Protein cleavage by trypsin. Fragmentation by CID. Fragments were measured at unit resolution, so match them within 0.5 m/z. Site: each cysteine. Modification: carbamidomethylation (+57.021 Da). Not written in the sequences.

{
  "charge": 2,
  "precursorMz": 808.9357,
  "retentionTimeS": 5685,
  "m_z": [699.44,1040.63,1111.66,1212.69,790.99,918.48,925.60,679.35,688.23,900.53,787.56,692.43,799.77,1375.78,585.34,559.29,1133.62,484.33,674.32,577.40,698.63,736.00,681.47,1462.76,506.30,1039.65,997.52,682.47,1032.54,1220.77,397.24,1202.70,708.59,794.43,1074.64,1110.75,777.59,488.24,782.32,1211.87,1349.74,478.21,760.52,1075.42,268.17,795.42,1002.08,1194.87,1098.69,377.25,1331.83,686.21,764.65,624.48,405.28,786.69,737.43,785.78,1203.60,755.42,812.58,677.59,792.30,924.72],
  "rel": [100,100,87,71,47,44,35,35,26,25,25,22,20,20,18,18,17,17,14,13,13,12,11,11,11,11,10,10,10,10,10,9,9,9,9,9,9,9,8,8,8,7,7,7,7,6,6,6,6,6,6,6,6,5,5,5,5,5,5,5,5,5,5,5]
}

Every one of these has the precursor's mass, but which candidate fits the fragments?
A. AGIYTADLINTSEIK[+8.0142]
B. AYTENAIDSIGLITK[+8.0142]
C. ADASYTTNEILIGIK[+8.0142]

Best fit: A
Looking at matched b and y ions, we get 22 for A, 2 for B and 4 for C.

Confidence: near certain
Ions assigned:
268.17,y2
377.25,a4
397.24,y3
405.28,b4
478.21,a5
484.33,y4
488.24,b5-H2O
506.30,b5
559.29,b6-H2O
577.40,b6
585.34,y5
674.32,b7-H2O
681.47,y6-H2O
692.43,b7
699.44,y6
736.00,y13-H2O++
764.65,y14-H2O++
794.43,y7-H2O
812.58,y7
900.53,b9-H2O
918.48,b9
925.60,y8
1032.54,b10
1040.63,y9
1111.66,y10
1133.62,b11
1202.70,b12-H2O
1212.69,y11
1220.77,b12
1331.83,b13-H2O
1349.74,b13
1375.78,y12
1462.76,b14